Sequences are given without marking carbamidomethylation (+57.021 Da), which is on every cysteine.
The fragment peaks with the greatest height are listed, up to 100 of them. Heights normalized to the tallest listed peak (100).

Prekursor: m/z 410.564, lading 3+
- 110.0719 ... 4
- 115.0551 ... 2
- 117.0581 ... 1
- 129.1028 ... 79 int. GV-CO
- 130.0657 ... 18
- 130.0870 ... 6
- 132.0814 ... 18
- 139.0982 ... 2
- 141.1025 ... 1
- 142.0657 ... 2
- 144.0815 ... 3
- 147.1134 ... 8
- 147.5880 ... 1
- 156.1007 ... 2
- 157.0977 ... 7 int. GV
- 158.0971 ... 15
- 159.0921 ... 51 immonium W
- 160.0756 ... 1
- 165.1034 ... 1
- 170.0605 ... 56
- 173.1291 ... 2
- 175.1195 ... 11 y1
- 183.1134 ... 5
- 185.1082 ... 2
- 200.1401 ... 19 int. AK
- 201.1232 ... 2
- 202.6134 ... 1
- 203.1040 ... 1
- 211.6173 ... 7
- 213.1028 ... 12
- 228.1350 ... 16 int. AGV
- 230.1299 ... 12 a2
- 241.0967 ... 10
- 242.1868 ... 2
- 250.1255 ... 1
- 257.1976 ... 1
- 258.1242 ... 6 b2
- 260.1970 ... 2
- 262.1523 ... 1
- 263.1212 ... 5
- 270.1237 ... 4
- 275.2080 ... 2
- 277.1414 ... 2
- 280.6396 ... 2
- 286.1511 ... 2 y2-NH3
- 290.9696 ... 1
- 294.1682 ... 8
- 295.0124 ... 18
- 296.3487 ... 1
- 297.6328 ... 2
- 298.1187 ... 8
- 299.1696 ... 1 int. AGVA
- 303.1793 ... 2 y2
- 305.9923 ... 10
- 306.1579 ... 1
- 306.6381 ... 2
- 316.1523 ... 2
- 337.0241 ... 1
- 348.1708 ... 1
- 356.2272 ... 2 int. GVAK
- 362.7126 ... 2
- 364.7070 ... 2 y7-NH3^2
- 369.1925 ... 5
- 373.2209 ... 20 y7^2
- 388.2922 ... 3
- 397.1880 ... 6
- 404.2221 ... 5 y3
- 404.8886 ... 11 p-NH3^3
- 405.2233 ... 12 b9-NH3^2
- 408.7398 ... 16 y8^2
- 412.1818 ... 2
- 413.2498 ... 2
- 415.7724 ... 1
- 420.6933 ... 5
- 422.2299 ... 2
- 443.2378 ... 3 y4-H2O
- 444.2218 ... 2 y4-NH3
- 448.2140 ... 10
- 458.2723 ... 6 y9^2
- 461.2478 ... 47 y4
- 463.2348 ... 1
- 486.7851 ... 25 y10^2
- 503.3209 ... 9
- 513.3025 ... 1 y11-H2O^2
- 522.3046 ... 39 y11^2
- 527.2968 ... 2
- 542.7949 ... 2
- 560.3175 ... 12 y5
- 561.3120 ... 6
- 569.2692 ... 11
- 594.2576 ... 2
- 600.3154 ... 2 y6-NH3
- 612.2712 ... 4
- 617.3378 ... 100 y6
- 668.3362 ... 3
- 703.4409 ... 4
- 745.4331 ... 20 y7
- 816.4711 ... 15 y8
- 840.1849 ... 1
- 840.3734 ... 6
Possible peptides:
1. WAGVAKGVGTQR 99%
Modified residues: none | Intensity explained: 61% | Bonds covered: 11 of 11 | Source protein: Protein DDI1 homolog 1 (DDI1, Q8WTU0) | Location: 286-297 | Organism: Homo sapiens

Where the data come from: Biological source: Homo sapiens. Protease used: trypsin. Fragmentation = HCD.